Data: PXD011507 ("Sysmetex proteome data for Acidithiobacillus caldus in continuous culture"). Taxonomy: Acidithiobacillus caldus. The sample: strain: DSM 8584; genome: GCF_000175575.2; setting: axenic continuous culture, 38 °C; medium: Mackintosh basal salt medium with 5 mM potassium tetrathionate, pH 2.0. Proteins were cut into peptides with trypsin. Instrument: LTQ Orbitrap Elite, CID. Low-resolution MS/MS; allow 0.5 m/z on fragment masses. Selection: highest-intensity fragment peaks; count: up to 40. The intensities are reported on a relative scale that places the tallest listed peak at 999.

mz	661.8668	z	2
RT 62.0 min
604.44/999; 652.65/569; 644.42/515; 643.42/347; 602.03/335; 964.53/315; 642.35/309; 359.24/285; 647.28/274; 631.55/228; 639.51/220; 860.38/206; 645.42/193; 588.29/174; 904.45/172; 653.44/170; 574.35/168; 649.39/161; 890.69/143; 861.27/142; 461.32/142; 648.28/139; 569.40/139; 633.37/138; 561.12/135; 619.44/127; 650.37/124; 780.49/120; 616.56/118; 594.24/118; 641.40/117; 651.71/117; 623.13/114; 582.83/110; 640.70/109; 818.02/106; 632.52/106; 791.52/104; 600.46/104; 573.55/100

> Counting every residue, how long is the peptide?
Its length is 11 residues.

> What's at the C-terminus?
It is arginine (R).

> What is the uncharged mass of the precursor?
From (m/z − 1.00728) × 2 we get 1321.719 Da.

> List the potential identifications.
DRFLFVADAIR
How sure: confident, 99%

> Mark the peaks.
604.44: y10++
652.65: p-H2O++
644.42: y6
964.53: b8
359.24: y3
645.42: y6 M+1
904.45: y8
791.52: y7

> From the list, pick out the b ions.
b8.

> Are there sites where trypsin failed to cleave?
1 missed: after R2.

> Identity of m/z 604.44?
m/z 604.44 corresponds to y10++, i.e. the last 10 residues (RFLFVADAIR), charge 2+.